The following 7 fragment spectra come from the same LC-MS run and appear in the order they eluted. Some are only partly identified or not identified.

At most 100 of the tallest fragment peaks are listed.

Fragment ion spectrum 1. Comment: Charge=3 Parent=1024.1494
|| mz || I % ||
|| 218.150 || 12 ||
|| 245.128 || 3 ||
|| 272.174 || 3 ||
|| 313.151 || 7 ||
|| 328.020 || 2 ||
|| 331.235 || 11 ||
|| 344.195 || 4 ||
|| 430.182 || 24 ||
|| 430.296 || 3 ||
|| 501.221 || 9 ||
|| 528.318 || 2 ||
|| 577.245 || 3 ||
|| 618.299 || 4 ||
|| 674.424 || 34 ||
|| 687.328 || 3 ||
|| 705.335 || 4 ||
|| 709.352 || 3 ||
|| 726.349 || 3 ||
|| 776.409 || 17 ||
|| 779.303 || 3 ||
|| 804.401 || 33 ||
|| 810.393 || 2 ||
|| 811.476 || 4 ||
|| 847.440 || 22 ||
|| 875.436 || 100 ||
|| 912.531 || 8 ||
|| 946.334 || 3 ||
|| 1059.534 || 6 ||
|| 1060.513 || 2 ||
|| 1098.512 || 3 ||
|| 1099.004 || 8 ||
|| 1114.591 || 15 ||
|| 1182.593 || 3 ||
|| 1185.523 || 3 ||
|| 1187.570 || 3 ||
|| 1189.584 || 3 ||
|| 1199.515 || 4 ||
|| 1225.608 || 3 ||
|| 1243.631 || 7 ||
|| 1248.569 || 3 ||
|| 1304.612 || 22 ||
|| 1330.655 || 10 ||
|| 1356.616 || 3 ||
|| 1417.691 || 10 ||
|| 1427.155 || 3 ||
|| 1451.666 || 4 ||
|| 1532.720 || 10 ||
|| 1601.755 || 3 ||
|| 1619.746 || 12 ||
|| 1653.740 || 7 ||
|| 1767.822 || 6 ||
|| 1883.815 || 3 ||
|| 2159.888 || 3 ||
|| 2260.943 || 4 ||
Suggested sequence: RGQFESVAPSQNFSDSSESDTHPFVIAK at M+3 (65%); RGQFESVAPSQN(deam)FSDSSESDTHPFVIAK at M+2 (30%)
The extra dalton could be deamidation or an isotope peak.
Labelled peaks, assuming the first:
- y2, 218.15
- b4²⁺, 245.13
- int(PSQ), 313.15
- y3, 331.24
- int(PFV), 344.20
- y4, 430.30
- int(PFVIA), 528.32
- b5, 618.30
- y6, 674.42
- b6-H2O, 687.33
- b6, 705.34
- y13²⁺, 709.35
- a7, 776.41
- b7, 804.40
- y15²⁺, 810.39
- y7, 811.48
- a8, 847.44
- b8, 875.44
- y8, 912.53
- b10, 1059.53
- y10, 1114.59
- b11, 1187.57
- y11-H2O, 1225.61
- y11, 1243.63
- y12, 1330.66
- y13, 1417.69
- y14, 1532.72
- y15-H2O, 1601.76
- y15, 1619.75

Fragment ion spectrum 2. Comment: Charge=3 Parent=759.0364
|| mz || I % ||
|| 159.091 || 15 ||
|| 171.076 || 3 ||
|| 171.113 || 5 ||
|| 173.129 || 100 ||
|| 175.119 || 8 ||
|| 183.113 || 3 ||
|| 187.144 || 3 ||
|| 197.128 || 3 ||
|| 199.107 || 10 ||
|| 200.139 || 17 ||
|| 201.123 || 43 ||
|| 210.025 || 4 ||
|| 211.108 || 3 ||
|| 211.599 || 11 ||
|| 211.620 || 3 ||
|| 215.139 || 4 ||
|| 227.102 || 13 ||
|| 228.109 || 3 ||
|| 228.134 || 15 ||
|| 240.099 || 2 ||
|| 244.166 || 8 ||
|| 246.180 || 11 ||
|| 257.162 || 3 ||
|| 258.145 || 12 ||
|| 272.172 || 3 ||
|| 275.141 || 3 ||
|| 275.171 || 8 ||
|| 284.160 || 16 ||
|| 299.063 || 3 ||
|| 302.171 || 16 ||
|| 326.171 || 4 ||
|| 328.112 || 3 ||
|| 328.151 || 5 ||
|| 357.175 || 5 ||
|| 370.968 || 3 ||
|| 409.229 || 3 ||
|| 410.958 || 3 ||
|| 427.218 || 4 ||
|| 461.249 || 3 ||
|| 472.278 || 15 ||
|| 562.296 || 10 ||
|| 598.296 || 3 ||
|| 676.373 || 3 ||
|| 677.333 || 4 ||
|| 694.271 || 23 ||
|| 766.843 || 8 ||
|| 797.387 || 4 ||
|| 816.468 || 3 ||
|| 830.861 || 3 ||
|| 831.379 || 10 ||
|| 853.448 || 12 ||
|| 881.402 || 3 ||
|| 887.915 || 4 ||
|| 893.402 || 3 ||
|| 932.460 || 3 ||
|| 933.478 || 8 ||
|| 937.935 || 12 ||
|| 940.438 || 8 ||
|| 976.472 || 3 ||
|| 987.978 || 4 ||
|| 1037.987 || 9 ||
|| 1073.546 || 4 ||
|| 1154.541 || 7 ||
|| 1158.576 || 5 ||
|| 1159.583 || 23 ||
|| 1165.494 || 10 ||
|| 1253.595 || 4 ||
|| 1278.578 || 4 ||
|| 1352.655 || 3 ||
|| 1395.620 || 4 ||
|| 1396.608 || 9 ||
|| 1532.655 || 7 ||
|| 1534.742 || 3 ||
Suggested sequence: SITVTLGAHN(deam)ITEEEDTWQK at M+2 (80%); SITVTLGAHNITEEEDTWQK at M+3 (10%)
The extra dalton could be deamidation or an isotope peak.
Labelled peaks, assuming the first:
- Imm-W, 159.09
- a2, 173.13
- b2-H2O, 183.11
- b2, 201.12
- y2-H2O, 257.16
- y2-NH3, 258.15
- y2, 275.17
- b3-H2O, 284.16
- b3, 302.17
- y3, 461.25
- y4, 562.30
- y9, 1165.49
- y10, 1278.58

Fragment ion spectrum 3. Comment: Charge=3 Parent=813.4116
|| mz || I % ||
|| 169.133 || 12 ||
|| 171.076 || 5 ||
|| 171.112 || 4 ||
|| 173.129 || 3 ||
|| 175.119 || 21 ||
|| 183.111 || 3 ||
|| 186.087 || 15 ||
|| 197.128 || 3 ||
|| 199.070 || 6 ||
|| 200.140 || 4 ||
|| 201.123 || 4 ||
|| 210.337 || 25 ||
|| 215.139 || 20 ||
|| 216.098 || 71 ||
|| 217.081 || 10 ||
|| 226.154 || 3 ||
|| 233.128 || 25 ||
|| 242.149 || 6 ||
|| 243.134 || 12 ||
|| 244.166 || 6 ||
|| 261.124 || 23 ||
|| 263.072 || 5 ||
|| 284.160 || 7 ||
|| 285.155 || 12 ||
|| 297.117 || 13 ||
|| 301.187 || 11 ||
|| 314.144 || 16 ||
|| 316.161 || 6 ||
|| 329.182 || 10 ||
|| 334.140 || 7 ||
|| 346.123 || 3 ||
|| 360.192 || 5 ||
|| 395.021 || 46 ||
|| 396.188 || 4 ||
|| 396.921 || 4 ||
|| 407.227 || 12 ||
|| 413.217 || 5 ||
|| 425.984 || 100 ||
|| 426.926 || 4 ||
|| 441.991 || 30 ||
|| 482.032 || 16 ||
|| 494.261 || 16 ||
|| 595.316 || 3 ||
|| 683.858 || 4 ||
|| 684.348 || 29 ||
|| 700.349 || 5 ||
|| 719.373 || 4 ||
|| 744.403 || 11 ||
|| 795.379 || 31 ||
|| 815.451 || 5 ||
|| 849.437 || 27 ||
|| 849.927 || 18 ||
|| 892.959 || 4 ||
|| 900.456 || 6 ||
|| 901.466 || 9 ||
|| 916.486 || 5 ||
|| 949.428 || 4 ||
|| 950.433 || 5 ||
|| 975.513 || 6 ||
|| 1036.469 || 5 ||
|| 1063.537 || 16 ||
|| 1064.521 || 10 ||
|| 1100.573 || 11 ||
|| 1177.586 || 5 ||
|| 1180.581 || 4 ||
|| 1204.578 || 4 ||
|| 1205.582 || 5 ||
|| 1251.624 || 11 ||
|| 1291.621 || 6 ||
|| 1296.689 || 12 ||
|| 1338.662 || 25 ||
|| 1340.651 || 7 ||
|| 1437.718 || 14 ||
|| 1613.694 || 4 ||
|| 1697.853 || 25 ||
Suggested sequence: TNIQGQVPYVSANFTAHISPYK at M+3 (35%); TNIQGQVPYVSAN(deam)FTAHISPYK at M+2 (25%); TNIQGQ(deam)VPYVSANFTAHISPYK at M+2 (20%); TNIQ(deam)GQVPYVSANFTAHISPYK at M+2 (15%)
The extra dalton could be deamidation or an isotope peak.
Labelled peaks, assuming the first:
- b2-NH3, 199.07
- b2, 216.10
- a3, 301.19
- b3, 329.18
- y3, 407.23
- y4, 494.26
- y6, 744.40
- y7, 815.45
- y8, 916.49
- b10, 1100.57
- y10, 1177.59

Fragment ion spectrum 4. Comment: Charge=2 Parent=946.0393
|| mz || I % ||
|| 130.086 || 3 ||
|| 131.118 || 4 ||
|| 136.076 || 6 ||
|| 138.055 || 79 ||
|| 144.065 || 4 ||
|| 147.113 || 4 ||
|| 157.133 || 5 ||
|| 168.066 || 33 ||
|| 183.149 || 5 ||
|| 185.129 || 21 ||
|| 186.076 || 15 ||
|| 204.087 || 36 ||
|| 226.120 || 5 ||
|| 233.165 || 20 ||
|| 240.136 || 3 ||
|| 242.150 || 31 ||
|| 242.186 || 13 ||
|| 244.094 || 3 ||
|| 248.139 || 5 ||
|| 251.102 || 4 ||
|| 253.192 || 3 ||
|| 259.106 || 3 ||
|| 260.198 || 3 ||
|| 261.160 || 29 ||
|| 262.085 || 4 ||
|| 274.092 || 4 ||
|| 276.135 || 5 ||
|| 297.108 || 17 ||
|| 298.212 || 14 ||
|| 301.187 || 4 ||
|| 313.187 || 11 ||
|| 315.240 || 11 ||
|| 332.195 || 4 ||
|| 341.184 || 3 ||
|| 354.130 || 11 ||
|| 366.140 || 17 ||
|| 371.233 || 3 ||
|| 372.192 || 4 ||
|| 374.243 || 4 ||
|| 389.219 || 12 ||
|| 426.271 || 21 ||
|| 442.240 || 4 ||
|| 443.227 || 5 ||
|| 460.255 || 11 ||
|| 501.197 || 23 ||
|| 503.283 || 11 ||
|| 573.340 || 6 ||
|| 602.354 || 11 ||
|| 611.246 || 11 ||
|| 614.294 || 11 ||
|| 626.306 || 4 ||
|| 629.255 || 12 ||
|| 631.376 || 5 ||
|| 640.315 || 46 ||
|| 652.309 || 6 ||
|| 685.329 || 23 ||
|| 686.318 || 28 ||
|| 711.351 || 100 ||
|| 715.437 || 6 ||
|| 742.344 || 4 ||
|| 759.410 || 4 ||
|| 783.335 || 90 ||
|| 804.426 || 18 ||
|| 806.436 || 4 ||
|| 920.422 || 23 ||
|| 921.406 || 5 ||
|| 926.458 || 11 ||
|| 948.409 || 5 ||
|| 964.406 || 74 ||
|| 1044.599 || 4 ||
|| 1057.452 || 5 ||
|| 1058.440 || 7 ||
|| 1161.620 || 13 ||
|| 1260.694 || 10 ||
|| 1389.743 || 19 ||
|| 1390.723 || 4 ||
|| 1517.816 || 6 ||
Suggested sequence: IFLKEVN(deam)DTLLVNELK at M+2 (65%); IFLKEVNDTLLVNELK at M+3 (5%)
The extra dalton could be deamidation or an isotope peak.
Labelled peaks, assuming the first:
- y1-NH3, 130.09
- y1, 147.11
- a2, 233.17
- y2-H2O, 242.19
- y2, 260.20
- b2, 261.16
- y3-H2O, 371.23
- b3, 374.24
- y4, 503.28
- y5, 602.35
- b5, 631.38
- y6, 715.44
- b14-H2O²⁺, 806.44
- y9, 1044.60

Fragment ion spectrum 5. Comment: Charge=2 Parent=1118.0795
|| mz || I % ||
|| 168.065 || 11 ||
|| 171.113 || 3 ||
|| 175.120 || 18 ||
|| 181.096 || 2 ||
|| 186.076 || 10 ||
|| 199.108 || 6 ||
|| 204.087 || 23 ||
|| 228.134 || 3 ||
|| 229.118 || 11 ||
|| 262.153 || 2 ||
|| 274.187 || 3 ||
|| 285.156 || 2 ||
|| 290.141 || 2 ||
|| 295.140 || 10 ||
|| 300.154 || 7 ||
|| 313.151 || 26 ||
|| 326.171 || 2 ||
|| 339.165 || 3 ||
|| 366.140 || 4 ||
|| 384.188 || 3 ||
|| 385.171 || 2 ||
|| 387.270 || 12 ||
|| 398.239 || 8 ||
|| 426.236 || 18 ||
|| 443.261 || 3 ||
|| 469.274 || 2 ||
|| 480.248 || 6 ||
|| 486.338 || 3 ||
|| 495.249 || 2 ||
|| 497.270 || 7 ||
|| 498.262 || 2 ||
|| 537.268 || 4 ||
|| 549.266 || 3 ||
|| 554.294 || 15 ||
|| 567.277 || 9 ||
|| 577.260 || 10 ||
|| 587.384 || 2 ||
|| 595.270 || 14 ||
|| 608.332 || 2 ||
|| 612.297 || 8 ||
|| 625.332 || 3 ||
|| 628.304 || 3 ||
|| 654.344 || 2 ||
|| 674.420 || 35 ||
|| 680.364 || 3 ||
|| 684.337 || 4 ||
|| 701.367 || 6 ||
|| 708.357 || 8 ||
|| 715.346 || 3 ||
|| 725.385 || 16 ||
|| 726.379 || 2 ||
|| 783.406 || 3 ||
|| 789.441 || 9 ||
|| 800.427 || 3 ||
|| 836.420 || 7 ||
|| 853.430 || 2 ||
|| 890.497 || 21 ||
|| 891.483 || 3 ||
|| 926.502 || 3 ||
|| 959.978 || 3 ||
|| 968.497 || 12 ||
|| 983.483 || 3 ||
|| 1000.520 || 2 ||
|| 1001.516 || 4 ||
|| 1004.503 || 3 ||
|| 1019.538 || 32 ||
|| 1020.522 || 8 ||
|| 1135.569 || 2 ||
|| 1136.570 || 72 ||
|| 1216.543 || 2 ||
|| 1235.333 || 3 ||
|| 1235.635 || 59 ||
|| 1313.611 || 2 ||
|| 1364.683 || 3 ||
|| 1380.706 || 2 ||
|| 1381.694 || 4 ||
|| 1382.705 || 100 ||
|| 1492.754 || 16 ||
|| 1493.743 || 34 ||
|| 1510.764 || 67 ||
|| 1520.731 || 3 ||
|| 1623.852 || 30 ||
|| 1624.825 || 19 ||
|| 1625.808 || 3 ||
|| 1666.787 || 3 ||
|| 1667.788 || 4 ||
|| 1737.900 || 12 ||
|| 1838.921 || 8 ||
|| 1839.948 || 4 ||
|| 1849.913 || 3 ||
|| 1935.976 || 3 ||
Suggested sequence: LDAPTNLQFVN(deam)ETDSTVLVR at M+2 (80%); LDAPTNLQFVNETDSTVLVR at M+3 (10%)
The extra dalton could be deamidation or an isotope peak.
Labelled peaks, assuming the first:
- y1, 175.12
- b2, 229.12
- y2, 274.19
- int(PTN-H2O), 295.14
- b3, 300.15
- int(PTN), 313.15
- int(APTN), 384.19
- int(DAPT), 385.17
- y3, 387.27
- int(PTNL), 426.24
- b5-H2O, 480.25
- y4, 486.34
- b5, 498.26
- int(PTNLQ), 554.29
- y5, 587.38
- b6-NH3, 595.27
- b6, 612.30
- y6, 674.42
- b7-NH3, 708.36
- b7, 725.39
- y7, 789.44
- b8-NH3, 836.42
- b8, 853.43
- y8, 890.50
- b9-NH3, 983.48
- b9, 1000.52
- y9-H2O, 1001.52
- y9, 1019.54
- y12, 1380.71

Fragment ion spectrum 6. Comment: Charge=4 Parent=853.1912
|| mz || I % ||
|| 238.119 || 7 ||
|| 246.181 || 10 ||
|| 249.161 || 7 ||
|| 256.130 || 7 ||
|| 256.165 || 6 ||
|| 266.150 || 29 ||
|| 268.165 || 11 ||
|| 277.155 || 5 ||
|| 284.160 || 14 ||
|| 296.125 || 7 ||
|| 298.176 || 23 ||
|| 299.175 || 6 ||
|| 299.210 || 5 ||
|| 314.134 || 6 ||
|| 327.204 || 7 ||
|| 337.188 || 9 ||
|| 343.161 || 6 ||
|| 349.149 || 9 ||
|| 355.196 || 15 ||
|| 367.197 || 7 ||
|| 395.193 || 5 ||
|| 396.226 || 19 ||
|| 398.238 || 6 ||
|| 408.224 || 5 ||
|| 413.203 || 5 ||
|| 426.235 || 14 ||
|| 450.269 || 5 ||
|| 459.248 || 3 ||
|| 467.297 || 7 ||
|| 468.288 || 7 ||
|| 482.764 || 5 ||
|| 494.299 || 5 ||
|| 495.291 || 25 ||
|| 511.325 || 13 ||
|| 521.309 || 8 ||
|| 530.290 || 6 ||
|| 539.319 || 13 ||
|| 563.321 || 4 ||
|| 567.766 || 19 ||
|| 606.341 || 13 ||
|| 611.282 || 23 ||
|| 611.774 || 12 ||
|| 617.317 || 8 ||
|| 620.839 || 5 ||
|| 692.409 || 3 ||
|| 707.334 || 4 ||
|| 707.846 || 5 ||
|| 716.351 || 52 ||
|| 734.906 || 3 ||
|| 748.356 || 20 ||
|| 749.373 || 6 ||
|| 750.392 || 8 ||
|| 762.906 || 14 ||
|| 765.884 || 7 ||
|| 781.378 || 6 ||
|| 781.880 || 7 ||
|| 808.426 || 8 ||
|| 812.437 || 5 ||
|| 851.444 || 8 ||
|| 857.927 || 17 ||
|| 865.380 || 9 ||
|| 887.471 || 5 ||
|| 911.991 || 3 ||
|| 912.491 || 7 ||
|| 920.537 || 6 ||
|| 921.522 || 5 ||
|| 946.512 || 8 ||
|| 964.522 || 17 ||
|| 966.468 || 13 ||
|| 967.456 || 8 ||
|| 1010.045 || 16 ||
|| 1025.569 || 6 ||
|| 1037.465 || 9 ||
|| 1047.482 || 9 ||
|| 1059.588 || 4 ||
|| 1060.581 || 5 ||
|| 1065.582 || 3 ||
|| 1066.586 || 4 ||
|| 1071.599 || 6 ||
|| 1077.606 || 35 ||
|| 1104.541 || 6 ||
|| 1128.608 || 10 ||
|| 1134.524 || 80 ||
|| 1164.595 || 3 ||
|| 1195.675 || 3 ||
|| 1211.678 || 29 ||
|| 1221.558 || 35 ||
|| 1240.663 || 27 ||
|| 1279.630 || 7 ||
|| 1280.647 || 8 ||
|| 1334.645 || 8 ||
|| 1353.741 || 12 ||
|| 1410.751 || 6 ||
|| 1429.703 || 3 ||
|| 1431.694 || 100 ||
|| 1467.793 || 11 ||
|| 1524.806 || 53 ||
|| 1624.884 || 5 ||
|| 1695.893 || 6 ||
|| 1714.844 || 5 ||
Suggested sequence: SQGLNLHTLLYLGGVEPSVPLSPATN(deam)MSAHFR at M+2 (85%); SQGLNLHTLLYLGGVEPSVPLSPATNMSAHFR at M+3 (5%)
The extra dalton could be deamidation or an isotope peak.
Modified residues: deamidation on N26 | Molecular formula: C152H239N41O46S
Labelled peaks, assuming the first:
- y3, 459.25
- b9²⁺, 482.76
- y4, 530.29
- y5, 617.32
- b11²⁺, 620.84
- y6, 748.36
- b7, 750.39
- b8, 851.44
- b9-H2O, 946.51
- b9, 964.52
- b10-H2O, 1059.59
- b10-NH3, 1060.58
- b10, 1077.61
- b11, 1240.66
- b12, 1353.74
- y13, 1429.70
- b14, 1467.79
- b16, 1695.89

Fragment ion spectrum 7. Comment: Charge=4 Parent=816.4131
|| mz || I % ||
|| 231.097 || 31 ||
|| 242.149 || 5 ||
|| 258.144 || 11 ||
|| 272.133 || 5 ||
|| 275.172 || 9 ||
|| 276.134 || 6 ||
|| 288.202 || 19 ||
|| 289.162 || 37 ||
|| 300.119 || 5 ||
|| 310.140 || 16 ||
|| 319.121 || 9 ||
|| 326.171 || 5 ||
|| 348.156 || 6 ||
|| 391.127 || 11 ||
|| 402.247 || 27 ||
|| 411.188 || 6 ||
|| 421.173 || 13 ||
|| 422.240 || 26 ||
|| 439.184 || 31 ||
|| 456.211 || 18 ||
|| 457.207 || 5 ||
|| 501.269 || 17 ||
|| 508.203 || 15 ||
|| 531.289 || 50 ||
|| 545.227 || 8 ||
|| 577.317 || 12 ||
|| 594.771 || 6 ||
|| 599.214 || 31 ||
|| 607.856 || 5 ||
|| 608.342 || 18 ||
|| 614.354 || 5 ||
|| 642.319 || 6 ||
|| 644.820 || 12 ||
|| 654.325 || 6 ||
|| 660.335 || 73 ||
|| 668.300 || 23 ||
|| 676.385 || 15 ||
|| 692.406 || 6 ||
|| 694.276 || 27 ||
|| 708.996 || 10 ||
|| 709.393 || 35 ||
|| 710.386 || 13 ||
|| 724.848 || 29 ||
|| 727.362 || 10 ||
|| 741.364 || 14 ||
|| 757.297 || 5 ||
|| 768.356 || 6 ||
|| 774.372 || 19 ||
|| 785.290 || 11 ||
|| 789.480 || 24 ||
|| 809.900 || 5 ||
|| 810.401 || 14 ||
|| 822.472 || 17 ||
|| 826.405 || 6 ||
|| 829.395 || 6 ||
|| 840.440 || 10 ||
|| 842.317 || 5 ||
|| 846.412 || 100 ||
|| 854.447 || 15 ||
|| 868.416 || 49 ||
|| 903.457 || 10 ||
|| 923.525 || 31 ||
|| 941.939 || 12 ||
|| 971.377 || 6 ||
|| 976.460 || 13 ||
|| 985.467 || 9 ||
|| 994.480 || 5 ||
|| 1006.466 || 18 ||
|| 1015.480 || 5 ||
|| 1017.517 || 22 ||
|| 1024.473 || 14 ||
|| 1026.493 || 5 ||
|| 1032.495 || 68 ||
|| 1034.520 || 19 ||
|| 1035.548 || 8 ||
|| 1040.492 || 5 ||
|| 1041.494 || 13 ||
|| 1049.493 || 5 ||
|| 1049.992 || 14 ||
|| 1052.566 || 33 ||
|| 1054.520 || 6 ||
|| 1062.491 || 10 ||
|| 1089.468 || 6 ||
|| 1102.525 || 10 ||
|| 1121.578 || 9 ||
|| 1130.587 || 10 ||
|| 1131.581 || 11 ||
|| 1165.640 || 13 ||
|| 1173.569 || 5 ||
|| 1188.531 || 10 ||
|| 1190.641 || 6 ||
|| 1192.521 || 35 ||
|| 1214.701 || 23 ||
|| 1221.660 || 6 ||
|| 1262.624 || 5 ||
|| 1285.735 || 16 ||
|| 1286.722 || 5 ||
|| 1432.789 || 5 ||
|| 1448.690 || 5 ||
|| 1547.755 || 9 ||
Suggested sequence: SIGSEPHEDHVFLVANFSQIETLTSVFQK at M+3 (80%); SIGSEPHEDHVFLVAN(deam)FSQIETLTSVFQK at M+2 (15%)
The extra dalton could be deamidation or an isotope peak.
Labelled peaks, assuming the first:
- b3, 258.14
- y2, 275.17
- y3, 422.24
- b5-H2O, 456.21
- b10²⁺, 545.23
- b11²⁺, 594.77
- y5, 608.34
- b12²⁺, 668.30
- y6, 709.39
- b13²⁺, 724.85
- b14²⁺, 774.37
- b15²⁺, 809.90
- b15²⁺ M+1, 810.40
- y7, 822.47
- y8, 923.53
- y9-NH3, 1035.55
- y9, 1052.57
- b10, 1089.47
- y10, 1165.64
- b11, 1188.53
- b13, 1448.69
- b14, 1547.76

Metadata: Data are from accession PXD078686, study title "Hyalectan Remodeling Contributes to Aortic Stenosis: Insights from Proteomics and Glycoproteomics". The sample comes from Homo sapiens. The protein sample was treated with trypsin for digestion. Instrument and fragmentation method: Q Exactive HF, HCD.